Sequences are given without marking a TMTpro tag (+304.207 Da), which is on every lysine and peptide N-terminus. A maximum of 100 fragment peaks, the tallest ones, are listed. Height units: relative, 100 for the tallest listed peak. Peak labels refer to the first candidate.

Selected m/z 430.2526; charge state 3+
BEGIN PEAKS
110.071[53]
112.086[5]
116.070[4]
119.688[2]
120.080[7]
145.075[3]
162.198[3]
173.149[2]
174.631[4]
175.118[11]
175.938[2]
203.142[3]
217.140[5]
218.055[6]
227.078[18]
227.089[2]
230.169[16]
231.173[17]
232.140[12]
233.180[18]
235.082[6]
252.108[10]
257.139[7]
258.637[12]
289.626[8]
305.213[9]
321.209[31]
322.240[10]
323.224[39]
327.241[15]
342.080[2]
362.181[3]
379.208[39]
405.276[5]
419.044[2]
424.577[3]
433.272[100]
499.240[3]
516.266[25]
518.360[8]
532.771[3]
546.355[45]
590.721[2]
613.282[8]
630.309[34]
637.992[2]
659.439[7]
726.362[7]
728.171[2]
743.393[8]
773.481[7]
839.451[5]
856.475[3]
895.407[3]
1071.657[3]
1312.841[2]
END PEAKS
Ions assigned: 110.07 = imm H, 112.09 = imm R-NH3, 120.08 = imm F, 175.12 = y1, 232.14 = y2, 252.11 = internal NH, 258.64 = y4(2+), 305.21 = cleaved tag, 362.18 = y3-NH3, 379.21 = y3, 405.28 = a1, 424.58 = p-NH3(3+), 433.27 = b1, 499.24 = y4-NH3, 516.27 = y4, 518.36 = a2, 546.36 = b2, 613.28 = y5-NH3, 630.31 = y5, 659.44 = b3, 726.36 = y6-NH3, 743.39 = y6, 773.48 = b4, 839.45 = y7-NH3, 856.48 = y7
Putative peptide: QLLNHFGR
Conf.: firm
Runners-up: none in contention
PTMs: only the fixed ones; Monoisotopic mass: 1287.7372 Da; Mass error: -1.0 ppm; Explained intensity: 64%; Bonds covered: 7 of 7; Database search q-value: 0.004; Stretches of unproven order: none

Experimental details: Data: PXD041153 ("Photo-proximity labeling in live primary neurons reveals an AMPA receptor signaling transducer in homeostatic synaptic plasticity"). Conditions of this sample: organism: Rattus norvegicus; material: primary neurons. Proteins were subjected to digestion with trypsin. The experiment used Orbitrap Exploris 480 as its mass spectrometer. The peak lists were processed by MaxQuant, which moves fragments of known charge to their 1+ m/z.